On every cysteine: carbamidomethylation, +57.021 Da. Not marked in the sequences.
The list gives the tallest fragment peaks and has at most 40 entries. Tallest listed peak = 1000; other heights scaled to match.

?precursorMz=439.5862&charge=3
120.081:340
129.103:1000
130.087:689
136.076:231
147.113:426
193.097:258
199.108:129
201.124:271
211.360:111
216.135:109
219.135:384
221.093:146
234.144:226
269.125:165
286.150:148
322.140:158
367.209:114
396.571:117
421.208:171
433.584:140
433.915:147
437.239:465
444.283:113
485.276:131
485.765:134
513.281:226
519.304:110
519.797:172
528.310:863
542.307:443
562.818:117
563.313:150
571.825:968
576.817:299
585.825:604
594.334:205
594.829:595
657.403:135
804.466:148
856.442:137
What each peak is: 147.113 y1; 234.144 y2; 444.283 y4; 657.403 y6; 804.466 y7; 396.571 y10+++; 286.150 b2; 513.281 b4; 437.239 b7++; 485.765 b8++; 542.307 b9++; 585.825 b10++; 129.103 y1-H2O; 130.087 y1-NH3; 216.135 y2-H2O; 269.125 b2-NH3; 367.209 b3-H2O; 856.442 b7-NH3; 576.817 b10-H2O++; 433.584 precursor-H2O+++; 433.915 precursor-NH3+++; 201.124 int LS; 120.081 immonium F
Suggested sequence: ERVQFGRPLSK - high
Formula: C58H97N19O16
Calculated monoisotopic mass: 1315.7361 Da
Cleavages seen: 8 of 10
Protein: Butyryl-CoA dehydrogenase (bcd2, Q18AQ1)
Protein's organism: Clostridioides difficile

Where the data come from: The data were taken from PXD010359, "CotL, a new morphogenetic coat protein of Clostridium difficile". Sample origin: Clostridioides difficile 630. Conditions of this sample: strain: 630; material: spores; extract: total spore proteins, urea 8 M. Digestion was done with trypsin. The instrument in this experiment was Q Exactive HF; ions were fragmented by HCD.